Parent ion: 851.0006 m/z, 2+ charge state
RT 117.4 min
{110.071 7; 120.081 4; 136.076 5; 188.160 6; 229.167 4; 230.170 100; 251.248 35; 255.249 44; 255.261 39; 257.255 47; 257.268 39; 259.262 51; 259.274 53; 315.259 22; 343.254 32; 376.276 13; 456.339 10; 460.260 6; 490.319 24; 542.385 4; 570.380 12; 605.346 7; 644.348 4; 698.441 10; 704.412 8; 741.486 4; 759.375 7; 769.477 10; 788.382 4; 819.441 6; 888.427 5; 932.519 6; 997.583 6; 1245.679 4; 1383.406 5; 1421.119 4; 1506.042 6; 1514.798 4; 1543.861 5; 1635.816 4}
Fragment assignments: 376.276 y1 +K[TMT6plex], 490.319 y2 +N, 605.346 y3 +D, 704.412 y4 +V, 819.441 y5 +D, 932.519 y6 +I, 343.254 b1 +[TMT6plex]-I, 456.339 b2 +I, 570.380 b3 +N, 698.441 b4 +Q, 769.477 b5 +A, 997.583 b7 +ID, 315.259 a1, 542.385 a3, 741.486 a5, 230.170 cleaved tag
Likeliest peptide: [TMT6plex]-IINQAIDVDNK[TMT6plex] - almost certain
Mods: a TMT 6/10/11-plex tag on the N-terminus and a TMT 6/10/11-plex tag on K11; Chemical formula: C69[13C]8H131N17[15N]2O23; Calculated mass: 1699.9874 Da; Precursor mass error: -0.5 ppm; Cleavages seen: 10 of 10; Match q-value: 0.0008; Order taken from the database: none

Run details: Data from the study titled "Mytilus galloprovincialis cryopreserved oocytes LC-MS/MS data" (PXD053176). Biological source: Mytilus galloprovincialis. The sample: material: oocytes; multiplexed conditions: seawater control, DMSO 1.5 M, ethylene glycol 1.5 M, each cryoprotectant with flash freezing or monitored slow freezing; fraction: 4. The proteins underwent trypsin digestion. The mass spectrometer was LTQ Orbitrap Elite.